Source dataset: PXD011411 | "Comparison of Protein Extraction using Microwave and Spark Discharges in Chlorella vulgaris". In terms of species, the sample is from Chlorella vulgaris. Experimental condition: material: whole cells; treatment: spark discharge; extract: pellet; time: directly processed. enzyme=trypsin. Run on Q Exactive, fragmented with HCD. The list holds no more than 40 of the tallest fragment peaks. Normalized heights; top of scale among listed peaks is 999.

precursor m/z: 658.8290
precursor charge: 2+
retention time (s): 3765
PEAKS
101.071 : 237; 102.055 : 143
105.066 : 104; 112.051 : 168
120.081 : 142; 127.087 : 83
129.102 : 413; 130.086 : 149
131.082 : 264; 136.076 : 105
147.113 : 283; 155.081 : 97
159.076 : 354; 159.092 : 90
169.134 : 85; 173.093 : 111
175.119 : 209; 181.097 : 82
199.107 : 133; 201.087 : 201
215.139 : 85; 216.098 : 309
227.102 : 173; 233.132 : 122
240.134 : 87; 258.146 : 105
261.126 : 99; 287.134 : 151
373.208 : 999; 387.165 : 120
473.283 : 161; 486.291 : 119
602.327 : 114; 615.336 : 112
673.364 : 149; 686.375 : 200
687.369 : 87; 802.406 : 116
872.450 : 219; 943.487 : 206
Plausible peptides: {"SASQAWAEIPEK": "99%"}
Modified residues: none
Molecular formula: C58H89N15O20
Matched intensity: 71%
Bond coverage: 8 of 11
Order not fixed by the main ion series: S1-A2, S3-Q4, P10-E11
Assignments: 147.113 y1, 373.208 y3, 486.291 y4, 615.336 y5, 686.375 y6, 872.450 y7, 943.487 y8, 159.076 b2, 129.102 y1-H2O, 130.086 y1-NH3, 258.146 y2-H2O, 131.082 a2, 173.093 int(AE-CO), 199.107 int(PE-CO), 201.087 int(AE), 216.098 int(SQ), 227.102 int(PE), 287.134 int(ASQ), 387.165 int(WAE), 101.071 imm(Q), 102.055 imm(E), 159.092 imm(W)